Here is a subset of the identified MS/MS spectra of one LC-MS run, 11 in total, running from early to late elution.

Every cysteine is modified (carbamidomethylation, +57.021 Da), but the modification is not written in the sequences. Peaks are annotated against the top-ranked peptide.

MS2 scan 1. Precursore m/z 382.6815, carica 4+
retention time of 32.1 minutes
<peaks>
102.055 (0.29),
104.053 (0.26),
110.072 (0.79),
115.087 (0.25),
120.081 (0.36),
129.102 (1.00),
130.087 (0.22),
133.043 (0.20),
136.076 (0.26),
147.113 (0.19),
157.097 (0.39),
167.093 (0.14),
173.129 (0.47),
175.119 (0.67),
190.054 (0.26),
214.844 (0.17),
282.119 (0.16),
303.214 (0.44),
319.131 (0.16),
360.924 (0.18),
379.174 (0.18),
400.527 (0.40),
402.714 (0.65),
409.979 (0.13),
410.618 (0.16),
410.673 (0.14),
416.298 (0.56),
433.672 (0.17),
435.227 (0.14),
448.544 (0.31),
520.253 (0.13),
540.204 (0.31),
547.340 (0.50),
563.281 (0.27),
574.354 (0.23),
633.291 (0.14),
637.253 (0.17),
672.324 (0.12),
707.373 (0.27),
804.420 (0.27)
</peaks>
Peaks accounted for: 175.119 y1 +R, 303.214 y2 +K, 416.298 y3 +L, 547.340 y4 +M, 707.373 y5 +C, 804.420 y6 +P, 402.714 y6++, 400.527 y9+++ +HEE, 448.544 y11+++ +SG, 360.924 y12++++ +P, 157.097 a2, 282.119 internal SGH, 379.174 internal PSGH, 637.253 internal PSGHEE, 102.055 imm. E, 104.053 imm. M, 110.072 imm. H, 133.043 imm. C(cam)
Peptide call: SPSGHEEPCMLKR
Match confidence: 99%
Lower-ranked matches: -

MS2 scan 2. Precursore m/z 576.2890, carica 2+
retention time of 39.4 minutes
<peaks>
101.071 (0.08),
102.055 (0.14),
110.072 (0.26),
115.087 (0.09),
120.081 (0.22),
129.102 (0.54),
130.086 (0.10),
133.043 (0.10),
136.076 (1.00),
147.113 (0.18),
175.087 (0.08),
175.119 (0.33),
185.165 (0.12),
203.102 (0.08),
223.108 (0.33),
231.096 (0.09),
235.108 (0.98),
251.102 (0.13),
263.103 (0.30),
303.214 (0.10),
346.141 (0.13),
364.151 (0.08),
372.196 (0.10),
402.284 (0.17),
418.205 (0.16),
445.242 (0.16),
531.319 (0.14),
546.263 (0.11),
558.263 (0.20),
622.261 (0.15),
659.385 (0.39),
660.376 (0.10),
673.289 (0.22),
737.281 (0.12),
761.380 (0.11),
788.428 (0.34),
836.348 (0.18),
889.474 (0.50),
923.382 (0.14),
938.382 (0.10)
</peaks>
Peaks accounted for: 147.113 y1 +K, 303.214 y2 +R, 402.284 y3 +V, 659.385 y5 +QE, 788.428 y6 +E, 889.474 y7 +T, 445.242 y7++, 263.103 b2 +DF, 364.151 b3 +T, 129.102 y1-H2O, 130.086 y1-NH3, 346.141 b3-H2O, 235.108 a2, 203.102 internal TE-CO, 231.096 internal TE, 101.071 imm. Q, 102.055 imm. E, 120.081 imm. F
Peptide call: DFTEQEVRK
Match confidence: 99%
Lower-ranked matches: -

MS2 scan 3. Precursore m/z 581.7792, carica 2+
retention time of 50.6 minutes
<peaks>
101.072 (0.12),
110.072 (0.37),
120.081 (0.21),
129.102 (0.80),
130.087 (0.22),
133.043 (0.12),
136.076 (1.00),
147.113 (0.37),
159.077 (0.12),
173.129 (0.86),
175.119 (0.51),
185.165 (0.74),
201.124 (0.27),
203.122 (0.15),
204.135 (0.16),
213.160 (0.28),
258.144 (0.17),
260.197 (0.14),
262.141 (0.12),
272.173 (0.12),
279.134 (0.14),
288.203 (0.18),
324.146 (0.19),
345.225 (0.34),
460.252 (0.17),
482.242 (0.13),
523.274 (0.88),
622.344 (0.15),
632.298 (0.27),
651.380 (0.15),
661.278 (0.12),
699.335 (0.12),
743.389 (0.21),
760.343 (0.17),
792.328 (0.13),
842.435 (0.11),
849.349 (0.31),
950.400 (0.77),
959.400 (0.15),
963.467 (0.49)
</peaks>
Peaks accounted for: 175.119 y1 +R, 288.203 y2 +I, 345.225 y3 +G, 460.252 y4 +D, 632.298 y6 +GD, 792.328 y7 +C, 849.349 y8 +G, 950.400 y9 +T, 213.160 b2 +LV, 279.134 y5-H2O++, 185.165 a2, 258.144 internal VTG, 133.043 imm. C(cam)
Peptide call: LVTGCGDDGIR
Match confidence: 99%
Lower-ranked matches: -

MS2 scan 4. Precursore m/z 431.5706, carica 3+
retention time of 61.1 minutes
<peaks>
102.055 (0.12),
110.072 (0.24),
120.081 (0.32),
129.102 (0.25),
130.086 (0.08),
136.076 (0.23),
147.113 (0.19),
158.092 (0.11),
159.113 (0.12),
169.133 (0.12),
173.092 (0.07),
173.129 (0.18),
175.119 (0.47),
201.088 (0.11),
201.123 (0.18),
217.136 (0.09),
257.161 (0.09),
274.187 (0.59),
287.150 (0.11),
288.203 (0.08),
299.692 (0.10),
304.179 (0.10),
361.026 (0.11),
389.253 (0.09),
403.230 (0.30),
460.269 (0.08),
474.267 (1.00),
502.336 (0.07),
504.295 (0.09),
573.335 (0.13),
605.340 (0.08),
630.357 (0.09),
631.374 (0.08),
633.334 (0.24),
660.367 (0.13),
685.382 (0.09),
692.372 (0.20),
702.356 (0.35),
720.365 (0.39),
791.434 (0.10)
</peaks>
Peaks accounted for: 175.119 y1 +R, 274.187 y2 +V, 403.230 y3 +E, 474.267 y4 +A, 573.335 y5 +V, 660.367 y6 +S, 304.179 b2 +FR, 504.295 b4 +VT, 633.334 b5 +E, 720.365 b6 +S, 158.092 y1-NH3, 257.161 y2-NH3, 287.150 b2-NH3, 702.356 b6-H2O, 605.340 a5, 692.372 a6, 173.092 internal AE-CO, 173.129 internal VT-CO, 201.088 internal AE, 201.123 internal VT, 102.055 imm. E, 120.081 imm. F
Peptide call: FRVTESVAEVR
Match confidence: 99%
Lower-ranked matches: -

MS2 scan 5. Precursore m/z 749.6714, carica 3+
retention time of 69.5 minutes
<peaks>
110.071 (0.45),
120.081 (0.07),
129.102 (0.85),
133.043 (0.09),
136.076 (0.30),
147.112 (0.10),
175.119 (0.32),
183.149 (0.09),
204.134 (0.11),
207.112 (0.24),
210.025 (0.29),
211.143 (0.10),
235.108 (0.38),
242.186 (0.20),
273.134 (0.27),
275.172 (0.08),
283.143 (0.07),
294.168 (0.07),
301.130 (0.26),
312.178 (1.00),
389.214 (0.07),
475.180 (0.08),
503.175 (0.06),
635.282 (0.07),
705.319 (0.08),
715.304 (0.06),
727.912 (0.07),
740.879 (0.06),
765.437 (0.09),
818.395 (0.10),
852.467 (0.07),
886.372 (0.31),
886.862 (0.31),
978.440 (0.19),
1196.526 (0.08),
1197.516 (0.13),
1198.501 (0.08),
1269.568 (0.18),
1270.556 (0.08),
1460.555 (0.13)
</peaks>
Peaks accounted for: 175.119 y1 +R, 312.178 y2 +H, 705.319 y5 +MFD, 818.395 y6 +L, 635.282 y10++, 886.372 y14++, 235.108 b2 +YA, 978.440 b8, 1269.568 b11 +PGH, 715.304 b12++ +C, 294.168 y2-H2O, 207.112 a2, 242.186 internal LK, 503.175 internal PMNC, 110.071 imm. H, 120.081 imm. F, 133.043 imm. C(cam), 136.076 imm. Y
Peptide call: YALKPMNCPGHCLMFDHR
Match confidence: 90%
Lower-ranked matches: -

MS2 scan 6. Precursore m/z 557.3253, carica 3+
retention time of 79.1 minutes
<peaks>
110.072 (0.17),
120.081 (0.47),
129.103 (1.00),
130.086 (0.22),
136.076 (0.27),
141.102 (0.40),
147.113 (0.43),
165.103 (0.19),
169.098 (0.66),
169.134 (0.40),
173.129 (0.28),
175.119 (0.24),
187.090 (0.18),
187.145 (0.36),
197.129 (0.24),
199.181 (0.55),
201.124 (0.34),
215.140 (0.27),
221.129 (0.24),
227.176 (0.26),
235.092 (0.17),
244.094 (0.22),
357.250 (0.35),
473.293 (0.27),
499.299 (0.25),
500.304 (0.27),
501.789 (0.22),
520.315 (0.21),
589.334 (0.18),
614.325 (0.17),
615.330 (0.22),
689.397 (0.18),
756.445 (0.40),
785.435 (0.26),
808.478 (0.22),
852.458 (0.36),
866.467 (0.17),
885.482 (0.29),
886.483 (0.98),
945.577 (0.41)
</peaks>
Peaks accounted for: 147.113 y1 +K, 357.250 y3 +PL, 520.315 y4 +Y, 945.577 y8, 473.293 y8++, 169.098 b2 +AP, 129.103 y1-H2O, 130.086 y1-NH3, 141.102 a2, 589.334 internal PTVKY, 136.076 imm. Y
Peptide call: APVTLQDPTVKYPLK
Match confidence: 90%
Lower-ranked matches: -

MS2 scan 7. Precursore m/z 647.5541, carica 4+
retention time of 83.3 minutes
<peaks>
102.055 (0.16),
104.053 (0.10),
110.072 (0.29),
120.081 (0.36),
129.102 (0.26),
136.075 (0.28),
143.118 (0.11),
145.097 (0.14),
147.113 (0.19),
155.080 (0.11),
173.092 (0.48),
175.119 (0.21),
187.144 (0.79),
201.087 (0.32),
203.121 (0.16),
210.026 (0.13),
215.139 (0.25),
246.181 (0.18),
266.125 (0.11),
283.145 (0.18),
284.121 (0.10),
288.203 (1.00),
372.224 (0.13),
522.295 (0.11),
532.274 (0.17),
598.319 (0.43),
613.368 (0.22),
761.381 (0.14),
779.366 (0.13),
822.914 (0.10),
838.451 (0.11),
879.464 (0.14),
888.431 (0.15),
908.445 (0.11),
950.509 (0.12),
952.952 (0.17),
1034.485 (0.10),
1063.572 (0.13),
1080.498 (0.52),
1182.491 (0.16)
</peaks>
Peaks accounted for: 147.113 y1 +K, 246.181 y2 +V, 522.295 y9++, 822.914 y14++, 888.431 y15++ +M, 952.952 y16++ +E, 1034.485 y17++ +Y, 201.087 b2 +AE, 129.102 y1-H2O, 284.121 b3-H2O, 173.092 a2, 102.055 imm. E, 104.053 imm. M, 120.081 imm. F, 136.075 imm. Y
Peptide call: AETAFYEMDENKDNRVDLAEVK
Match confidence: 90%
Lower-ranked matches: -

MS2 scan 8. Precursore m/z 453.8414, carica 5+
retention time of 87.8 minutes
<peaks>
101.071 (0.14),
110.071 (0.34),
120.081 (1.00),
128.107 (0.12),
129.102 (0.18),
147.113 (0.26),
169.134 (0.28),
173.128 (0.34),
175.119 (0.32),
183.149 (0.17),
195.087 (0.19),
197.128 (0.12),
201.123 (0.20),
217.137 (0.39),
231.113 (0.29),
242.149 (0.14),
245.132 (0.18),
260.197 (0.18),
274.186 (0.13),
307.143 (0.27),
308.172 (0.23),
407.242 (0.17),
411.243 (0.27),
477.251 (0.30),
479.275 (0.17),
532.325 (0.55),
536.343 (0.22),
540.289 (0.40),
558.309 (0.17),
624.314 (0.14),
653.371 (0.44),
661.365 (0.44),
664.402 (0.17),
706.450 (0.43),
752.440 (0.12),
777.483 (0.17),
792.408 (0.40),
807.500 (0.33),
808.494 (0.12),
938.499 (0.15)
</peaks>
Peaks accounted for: 175.119 y1 +R, 274.186 y2 +V, 411.243 y3 +H, 540.289 y4 +E, 653.371 y5 +I, 752.440 y6 +V, 938.499 y8 +DA, 101.071 a1, 110.071 imm. H, 120.081 imm. F
Peptide call: QFVDSFHQKPIDAVIEHVR
Match confidence: 90%
Lower-ranked matches: -

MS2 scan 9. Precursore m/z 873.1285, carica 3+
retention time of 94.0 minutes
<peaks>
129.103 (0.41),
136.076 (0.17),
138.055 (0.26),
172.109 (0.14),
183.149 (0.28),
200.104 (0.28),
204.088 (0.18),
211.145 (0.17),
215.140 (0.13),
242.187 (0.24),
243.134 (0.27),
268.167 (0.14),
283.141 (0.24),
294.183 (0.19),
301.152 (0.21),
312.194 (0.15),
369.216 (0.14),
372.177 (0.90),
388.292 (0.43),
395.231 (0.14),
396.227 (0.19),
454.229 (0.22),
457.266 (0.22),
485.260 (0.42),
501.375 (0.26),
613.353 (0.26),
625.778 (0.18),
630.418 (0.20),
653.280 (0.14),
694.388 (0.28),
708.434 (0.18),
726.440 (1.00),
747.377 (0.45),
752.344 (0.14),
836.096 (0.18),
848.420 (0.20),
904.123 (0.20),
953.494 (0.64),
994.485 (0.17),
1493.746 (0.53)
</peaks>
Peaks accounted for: 653.280 y6, 752.344 y7 +V, 994.485 y9 +NK, 1493.746 y14, 747.377 y14++, 848.420 y16++ +TT, 953.494 y18++ +PI, 200.104 b2 +QA, 301.152 b3 +T, 129.103 y1-H2O, 283.141 b3-H2O, 396.227 b4-H2O, 454.229 b5-NH3, 694.388 b8-H2O, 172.109 a2, 268.167 internal GLP, 294.183 internal PIT-H2O, 312.194 internal PIT
Peptide call: QATLGAGLPITTPTTTVNKVCASGMK
Match confidence: 90%
Lower-ranked matches: -

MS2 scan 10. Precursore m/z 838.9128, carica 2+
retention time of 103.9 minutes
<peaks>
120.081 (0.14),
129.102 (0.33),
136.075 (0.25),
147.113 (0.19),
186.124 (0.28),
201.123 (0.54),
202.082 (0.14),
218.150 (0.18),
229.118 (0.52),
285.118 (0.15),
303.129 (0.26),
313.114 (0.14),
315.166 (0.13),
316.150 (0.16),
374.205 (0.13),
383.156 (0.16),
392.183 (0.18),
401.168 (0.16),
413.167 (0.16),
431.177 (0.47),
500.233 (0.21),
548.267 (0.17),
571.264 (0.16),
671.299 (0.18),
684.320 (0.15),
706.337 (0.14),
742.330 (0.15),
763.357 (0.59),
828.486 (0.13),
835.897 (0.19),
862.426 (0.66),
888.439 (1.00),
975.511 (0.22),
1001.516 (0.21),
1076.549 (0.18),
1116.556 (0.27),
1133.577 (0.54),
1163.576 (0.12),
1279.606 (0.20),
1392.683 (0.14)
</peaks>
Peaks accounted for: 147.113 y1 +K, 706.337 y7, 763.357 y8 +G, 862.426 y9 +V, 975.511 y10 +I, 1076.549 y11 +T, 1133.577 y12 +G, 229.118 b2 +DL, 316.150 b3 +S, 431.177 b4 +D, 129.102 y1-H2O, 1116.556 y12-NH3, 413.167 b4-H2O, 684.320 b7-H2O, 201.123 a2, 202.082 internal NS
Peptide call: DLSDIGTIVGGNSAETK
Match confidence: 90%
Lower-ranked matches: -

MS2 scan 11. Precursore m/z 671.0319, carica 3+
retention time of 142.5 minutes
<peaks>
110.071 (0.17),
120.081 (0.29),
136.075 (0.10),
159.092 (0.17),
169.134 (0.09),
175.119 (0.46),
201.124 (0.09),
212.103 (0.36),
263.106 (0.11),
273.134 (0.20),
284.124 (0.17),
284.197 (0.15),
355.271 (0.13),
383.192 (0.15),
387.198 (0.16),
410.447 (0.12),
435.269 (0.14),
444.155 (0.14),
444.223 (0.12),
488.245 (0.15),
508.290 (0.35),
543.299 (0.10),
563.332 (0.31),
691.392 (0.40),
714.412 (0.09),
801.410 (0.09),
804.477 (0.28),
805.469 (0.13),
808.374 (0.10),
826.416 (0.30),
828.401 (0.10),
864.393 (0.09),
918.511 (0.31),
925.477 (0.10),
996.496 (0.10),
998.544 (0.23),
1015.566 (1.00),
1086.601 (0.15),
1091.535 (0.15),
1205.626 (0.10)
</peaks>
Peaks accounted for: 175.119 y1 +R, 435.269 y3 +FI, 563.332 y4 +Q, 691.392 y5 +Q, 804.477 y6 +L, 918.511 y7 +N, 1015.566 y8 +P, 508.290 y8++, 1086.601 y9 +A, 284.197 b3 +LGL, 543.299 b5 +VC, 826.416 b8 +PGE, 925.477 b9 +V, 998.544 y8-NH3, 212.103 internal PN, 284.124 internal PGE, 383.192 internal PGEV, 444.155 internal CPGE, 120.081 imm. F
Peptide call: LGLVCPGEVAPNLQQFIR
Match confidence: 99%
Lower-ranked matches: -

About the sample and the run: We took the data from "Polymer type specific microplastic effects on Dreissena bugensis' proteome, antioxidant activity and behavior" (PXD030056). The biological source of the sample is Dreissena rostriformis bugensis. The sample: material: digestive gland. Enzyme: trypsin. Data acquired on Q Exactive HF-X.